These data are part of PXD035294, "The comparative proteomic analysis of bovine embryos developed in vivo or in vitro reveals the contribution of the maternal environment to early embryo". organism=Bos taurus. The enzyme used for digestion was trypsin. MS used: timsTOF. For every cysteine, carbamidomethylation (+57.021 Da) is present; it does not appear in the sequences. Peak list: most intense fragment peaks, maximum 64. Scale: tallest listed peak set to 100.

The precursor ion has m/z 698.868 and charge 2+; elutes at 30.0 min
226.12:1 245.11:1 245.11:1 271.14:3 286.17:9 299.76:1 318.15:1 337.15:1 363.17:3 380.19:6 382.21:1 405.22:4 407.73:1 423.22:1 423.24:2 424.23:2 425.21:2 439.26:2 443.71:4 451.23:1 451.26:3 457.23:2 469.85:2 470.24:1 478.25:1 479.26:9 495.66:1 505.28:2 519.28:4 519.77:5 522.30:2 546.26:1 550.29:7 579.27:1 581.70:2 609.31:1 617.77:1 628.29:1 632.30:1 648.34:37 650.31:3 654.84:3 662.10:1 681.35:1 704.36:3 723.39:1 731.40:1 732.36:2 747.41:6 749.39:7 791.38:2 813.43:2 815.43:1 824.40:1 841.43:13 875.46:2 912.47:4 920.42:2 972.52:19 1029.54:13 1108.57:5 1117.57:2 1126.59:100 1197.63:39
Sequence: AQAPGPQVPQHPVA
Estimated probability: 0.99
Lower-ranked matches: none found
Chemical formula: C62H97N19O18
Theoretical neutral mass: 1395.7259 Da
Intensity explained: 74%
Cleavages seen: 9 of 13
Protein match: Oocyte-expressed protein homolog (OOEP, A0JNQ6)
Protein's organism: Bos taurus
Precursor neutral mass: 1395.721 Da
Residues the ladder does not order: A1-Q2, P9-Q10, P12-A14
Labelled peaks:
ion	m/z
y_11	1126.59
y_12	1197.63
y_6	648.34
y_9	972.52
y_10	1029.54
y_3	286.17
int PGPQV	479.26
b_8	749.39
int PGPQ	380.19
y_7	747.41
y_4-H2O	405.22
b_7	650.31
int PQH	363.17
y_13-NH3++	654.84
b_3	271.14
y_8	875.46
b_5	425.21
b_8-NH3	732.36
y_4	423.24
b_7-H2O	632.30
y_9-NH3++	478.25